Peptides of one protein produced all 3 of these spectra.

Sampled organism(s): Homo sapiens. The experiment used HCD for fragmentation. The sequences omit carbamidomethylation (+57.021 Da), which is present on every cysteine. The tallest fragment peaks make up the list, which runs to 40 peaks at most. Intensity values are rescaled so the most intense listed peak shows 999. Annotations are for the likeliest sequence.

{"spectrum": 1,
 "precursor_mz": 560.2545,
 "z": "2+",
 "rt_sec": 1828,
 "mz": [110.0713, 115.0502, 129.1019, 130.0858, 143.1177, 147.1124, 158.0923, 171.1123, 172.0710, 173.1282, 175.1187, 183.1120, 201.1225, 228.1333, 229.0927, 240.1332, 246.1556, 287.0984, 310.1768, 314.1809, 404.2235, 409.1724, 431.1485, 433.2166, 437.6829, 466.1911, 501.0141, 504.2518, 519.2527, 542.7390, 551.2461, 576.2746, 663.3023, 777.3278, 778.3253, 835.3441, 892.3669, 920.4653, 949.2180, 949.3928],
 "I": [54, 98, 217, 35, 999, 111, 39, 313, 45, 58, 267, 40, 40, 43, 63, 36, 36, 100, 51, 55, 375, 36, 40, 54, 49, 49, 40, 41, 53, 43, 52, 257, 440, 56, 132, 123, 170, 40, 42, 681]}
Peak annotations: 143.1177 (a(2)); 949.3928 (y(11)); 663.3023 (y(7)); 404.2235 (y(4)); 171.1123 (b(2)); 175.1187 (y(1)); 576.2746 (y(6)); 892.3669 (y(10)); 778.3253 (y(8)); 835.3441 (y(9)); 287.0984 (GGGD internal); 115.0502 (GG internal); 519.2527 (y(5)); 551.2461 (parent-18^2); 466.1911 (y(11)-18^2); 437.6829 (y(10)-18^2); 172.0710 (GGG internal); 228.1333 (b(3)); 158.0923 (y(1)-17); 246.1556 (y(2)); 409.1724 (y(9)-18^2)
Interpretation: GLGGGDSGDGTAR [99%]

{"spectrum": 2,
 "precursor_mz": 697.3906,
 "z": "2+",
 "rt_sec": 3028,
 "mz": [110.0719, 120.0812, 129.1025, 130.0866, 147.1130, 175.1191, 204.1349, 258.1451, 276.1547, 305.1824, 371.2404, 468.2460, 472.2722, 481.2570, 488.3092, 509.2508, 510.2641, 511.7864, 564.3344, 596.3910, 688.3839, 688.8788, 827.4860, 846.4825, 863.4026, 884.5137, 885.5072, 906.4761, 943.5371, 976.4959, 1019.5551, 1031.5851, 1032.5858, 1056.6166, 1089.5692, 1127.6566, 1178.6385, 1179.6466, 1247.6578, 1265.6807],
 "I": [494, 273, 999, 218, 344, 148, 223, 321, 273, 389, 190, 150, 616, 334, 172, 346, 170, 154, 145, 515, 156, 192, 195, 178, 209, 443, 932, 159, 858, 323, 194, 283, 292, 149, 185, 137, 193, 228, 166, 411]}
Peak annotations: 129.1025 (y(1)-18); 884.5137 (y(8)); 1265.6807 (y(11)); 147.1130 (y(1)); 258.1451 (y(2)-18); 1032.5858 (y(9) M+1); 1031.5851 (y(9)); 276.1547 (y(2)); 120.0812 (imm F); 1179.6466 (y(10) M+1); 130.0866 (y(1)-17); 827.4860 (y(7)); 1019.5551 (b(9)); 1178.6385 (y(10)); 688.8788 (parent-17^2); 488.3092 (y(4)); 510.2641 (b(4)); 1247.6578 (b(11)); 906.4761 (b(8)); 688.3839 (parent-18^2)
Interpretation: KSFFGPLELVEK [99%]

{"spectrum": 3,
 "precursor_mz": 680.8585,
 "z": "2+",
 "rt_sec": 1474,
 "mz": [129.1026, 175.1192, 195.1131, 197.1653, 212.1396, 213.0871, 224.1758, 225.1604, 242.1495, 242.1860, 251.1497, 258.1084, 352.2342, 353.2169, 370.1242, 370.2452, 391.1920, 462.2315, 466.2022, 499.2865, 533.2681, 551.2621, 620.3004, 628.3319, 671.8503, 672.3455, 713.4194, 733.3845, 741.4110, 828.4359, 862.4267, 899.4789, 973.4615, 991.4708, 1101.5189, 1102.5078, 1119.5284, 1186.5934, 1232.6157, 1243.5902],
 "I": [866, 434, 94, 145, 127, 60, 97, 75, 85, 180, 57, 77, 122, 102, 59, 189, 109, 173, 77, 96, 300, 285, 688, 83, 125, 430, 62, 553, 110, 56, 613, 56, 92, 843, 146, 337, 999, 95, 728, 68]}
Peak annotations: 1119.5284 (y(10)); 991.4708 (y(9)); 1232.6157 (y(11)); 620.3004 (y(6)); 862.4267 (y(8)); 733.3845 (y(7)); 175.1192 (y(1)); 672.3455 (parent-17^2); 1102.5078 (y(10)-17); 533.2681 (y(5)); 551.2621 (y(10)-18^2); 370.2452 (b(3)); 242.1860 (b(2)); 462.2315 (y(4)); 1101.5189 (y(10)-18); 671.8503 (parent-18^2); 352.2342 (b(3)-18); 741.4110 (b(6)); 391.1920 (y(3)); 353.2169 (b(3)-17); 224.1758 (b(2)-18); 499.2865 (b(4)); 1186.5934 (b(11)); 973.4615 (y(9)-18); 242.1495 (LQ internal); 628.3319 (b(5)); 258.1084 (QE internal); 225.1604 (b(2)-17); 713.4194 (a(6)); 899.4789 (b(8))
Interpretation: KLQEELSAATDR [99%]

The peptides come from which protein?
RUN and FYVE domain-containing protein 1 (RUFY1, Q96T51).

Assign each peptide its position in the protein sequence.
GLGGGDSGDGTAR (90-102), KSFFGPLELVEK (171-182), KLQEELSAATDR (338-349).

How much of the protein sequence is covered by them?
covered=37; length=708 residues; coverage=5%